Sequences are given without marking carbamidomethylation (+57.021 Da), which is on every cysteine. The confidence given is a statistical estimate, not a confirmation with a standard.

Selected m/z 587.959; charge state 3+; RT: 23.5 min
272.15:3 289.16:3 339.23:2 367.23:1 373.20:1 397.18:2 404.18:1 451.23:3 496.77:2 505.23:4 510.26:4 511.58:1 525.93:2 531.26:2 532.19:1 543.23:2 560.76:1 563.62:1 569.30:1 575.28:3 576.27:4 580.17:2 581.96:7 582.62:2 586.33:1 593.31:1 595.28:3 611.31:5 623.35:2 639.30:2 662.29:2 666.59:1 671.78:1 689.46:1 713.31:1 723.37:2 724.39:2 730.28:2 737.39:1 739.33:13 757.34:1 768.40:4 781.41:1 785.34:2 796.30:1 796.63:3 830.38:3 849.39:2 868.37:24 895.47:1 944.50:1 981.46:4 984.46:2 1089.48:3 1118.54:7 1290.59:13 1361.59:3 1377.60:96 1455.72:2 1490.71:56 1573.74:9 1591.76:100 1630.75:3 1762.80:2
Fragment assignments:
ion	m/z
y14	1591.76
y13	1490.71
y7	868.37
y6	739.33
y11	1290.59
y14-H2O	1573.74
parent-H2O+++	581.96
y5	576.27
y4	505.23
y8	981.46
y2	289.16
internal AHIE	451.23
y10++	595.28
internal STAH	397.18
y3	404.18
b4-H2O	367.23
b8	781.41
Proposed sequence: GITISTAHIEYATDNR
Confidence: 0.99
Mods: none; Chemical formula: C75H120N22O27; Theoretical neutral mass: 1760.8693 Da; Share of listed intensity explained: 56%; Bonds covered: 11 of 15; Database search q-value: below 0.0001; Protein match: Elongation factor Tu (PDIGIT_LOCUS14500, A0A9W4UT17); Protein positions: 96-111; Organism: Periconia digitata; Observed mass: 1760.855 Da; Residues whose order the peaks leave open: G1-I2, I4-S5, A7-H8, N15-R16

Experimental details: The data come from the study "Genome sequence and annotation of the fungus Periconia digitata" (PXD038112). The sample under study is from Periconia digitata. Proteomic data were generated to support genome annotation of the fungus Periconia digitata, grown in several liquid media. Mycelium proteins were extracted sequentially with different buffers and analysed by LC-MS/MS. Sample conditions: strain: Y3 (CNCM I-4278); material: mycelium. Peptides were generated by digestion with trypsin. For these measurements the instrument was timsTOF Pro.